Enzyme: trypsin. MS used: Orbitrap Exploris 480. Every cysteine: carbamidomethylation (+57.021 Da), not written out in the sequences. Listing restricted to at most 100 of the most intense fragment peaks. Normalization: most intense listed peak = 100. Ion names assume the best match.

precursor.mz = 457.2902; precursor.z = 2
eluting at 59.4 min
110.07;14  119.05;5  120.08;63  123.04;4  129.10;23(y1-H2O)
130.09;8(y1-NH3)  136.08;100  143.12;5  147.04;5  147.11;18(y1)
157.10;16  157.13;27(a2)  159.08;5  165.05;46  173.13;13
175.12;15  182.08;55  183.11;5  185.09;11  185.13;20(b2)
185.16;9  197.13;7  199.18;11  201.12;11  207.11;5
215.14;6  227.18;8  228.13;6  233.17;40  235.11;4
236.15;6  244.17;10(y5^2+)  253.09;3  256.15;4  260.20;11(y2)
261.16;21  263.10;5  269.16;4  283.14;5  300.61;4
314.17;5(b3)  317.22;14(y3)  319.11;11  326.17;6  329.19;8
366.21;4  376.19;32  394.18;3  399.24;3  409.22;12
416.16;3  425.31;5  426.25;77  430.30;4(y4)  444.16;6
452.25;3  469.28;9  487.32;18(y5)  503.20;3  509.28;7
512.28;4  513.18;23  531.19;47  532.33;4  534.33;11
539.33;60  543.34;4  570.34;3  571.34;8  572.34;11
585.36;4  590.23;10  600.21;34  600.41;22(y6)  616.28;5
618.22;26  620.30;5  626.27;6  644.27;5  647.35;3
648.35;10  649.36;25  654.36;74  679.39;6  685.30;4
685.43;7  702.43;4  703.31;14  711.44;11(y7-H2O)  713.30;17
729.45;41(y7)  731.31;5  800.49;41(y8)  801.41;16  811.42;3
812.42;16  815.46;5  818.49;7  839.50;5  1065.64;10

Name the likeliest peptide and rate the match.
LAELGLGLK, probability 0.99

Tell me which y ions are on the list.
y1, y2, y3, y4, y5, y6, y7 and y8.

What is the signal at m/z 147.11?
The ion y1 gives the peak at m/z 147.11; it corresponds to the last residue (K), charge 1+.

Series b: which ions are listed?
b2 and b3.

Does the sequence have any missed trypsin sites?
Zero.